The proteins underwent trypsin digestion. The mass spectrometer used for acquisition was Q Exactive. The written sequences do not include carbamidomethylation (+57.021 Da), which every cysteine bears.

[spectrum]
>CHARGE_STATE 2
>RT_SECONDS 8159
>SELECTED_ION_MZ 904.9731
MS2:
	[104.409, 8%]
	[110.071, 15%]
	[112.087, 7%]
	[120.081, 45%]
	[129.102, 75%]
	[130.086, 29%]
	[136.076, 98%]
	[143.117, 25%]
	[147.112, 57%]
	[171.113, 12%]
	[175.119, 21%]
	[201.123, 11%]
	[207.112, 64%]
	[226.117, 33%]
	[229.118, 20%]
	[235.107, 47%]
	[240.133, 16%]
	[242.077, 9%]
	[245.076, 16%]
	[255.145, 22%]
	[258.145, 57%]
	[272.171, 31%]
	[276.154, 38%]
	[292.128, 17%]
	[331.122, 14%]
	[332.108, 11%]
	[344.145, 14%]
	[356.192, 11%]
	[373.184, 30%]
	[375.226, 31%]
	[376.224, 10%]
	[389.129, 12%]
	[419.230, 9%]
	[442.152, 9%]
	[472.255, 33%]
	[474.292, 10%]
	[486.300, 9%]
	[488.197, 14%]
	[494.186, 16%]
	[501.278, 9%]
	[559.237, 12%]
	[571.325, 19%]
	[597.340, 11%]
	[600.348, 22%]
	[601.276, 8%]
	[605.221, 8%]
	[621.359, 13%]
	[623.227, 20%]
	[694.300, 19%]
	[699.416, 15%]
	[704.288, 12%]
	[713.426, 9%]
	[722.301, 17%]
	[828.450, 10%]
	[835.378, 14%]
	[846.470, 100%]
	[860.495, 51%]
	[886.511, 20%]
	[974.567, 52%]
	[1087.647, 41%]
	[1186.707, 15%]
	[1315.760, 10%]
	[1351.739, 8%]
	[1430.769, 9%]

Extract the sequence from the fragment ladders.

The precursor appears at m/z 904.9731 with charge 2+; its neutral mass is 1807.932 Da.

y series | from C-terminus | start H2O + H+ (19.018):
y1 147.112: +128.094 = K
y2 276.154: +129.042 = E
y3 375.226: +99.072 = V
y4 474.292: +99.066 = V
y5 621.359: +147.067 = F
y7 846.470: +225.111 = a gap that could be P + Q
y8 974.567: +128.097 = K
y9 1087.647: +113.080 = L/I
y10 1186.707: +99.060 = V
y11 1315.760: +129.053 = E
y12 1430.769: +115.009 = D
From: last y ion; to: whole peptide (MH+); difference: 378.17 = an open gap

Starting from a proton (1.007), the b series reads from the N-terminus:
b2 235.107: +234.100 = a gap that could be A + Y, or F + S, or H + P
b3 292.128: +57.021 = G
b5 494.186: +202.058 = a gap that could be A + M, or D + S
b6 623.227: +129.041 = E
b7 722.301: +99.074 = V
b8 835.378: +113.077 = L/I

Given the precursor mass, the b ion at 292.128 and the y ion at 1430.769 break bonds that are 87.05 apart: S

So far the sequence reads <234.100>GSDEVLK<225.111>FVVEK, with masses in place of the unread parts. Read L as L or I.

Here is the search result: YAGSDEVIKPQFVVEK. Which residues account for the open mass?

234.100: YA, 234.100 by calculation
225.111: PQ, 225.111 by calculation
The whole peptide comes to 1807.936 Da, against 1807.932 measured.

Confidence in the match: 0.99
Explained peaks: 120.081 is F immonium | 129.102 is y1-H2O | 130.086 is y1-NH3 | 136.076 is Y immonium | 147.112 is y1 | 201.123 is int EV-CO | 207.112 is a2 | 226.117 is int PQ | 229.118 is int EV | 235.107 is b2 | 245.076 is int DE | 258.145 is y2-H2O | 276.154 is y2 | 292.128 is b3 | 331.122 is int AGSD | 332.108 is int SDE | 344.145 is int DEV | 373.184 is int PQF | 375.226 is y3 | 389.129 is int GSDE | 472.255 is int PQFV | 474.292 is y4 | 494.186 is b5 | 501.278 is int KPQF | 571.325 is int PQFVV | 605.221 is b6-H2O | 621.359 is y5 | 623.227 is b6 | 694.300 is a7 | 704.288 is b7-H2O | 722.301 is b7 | 828.450 is y7-H2O | 835.378 is b8 | 846.470 is y7 | 974.567 is y8 | 1087.647 is y9 | 1186.707 is y10 | 1315.760 is y11 | 1430.769 is y12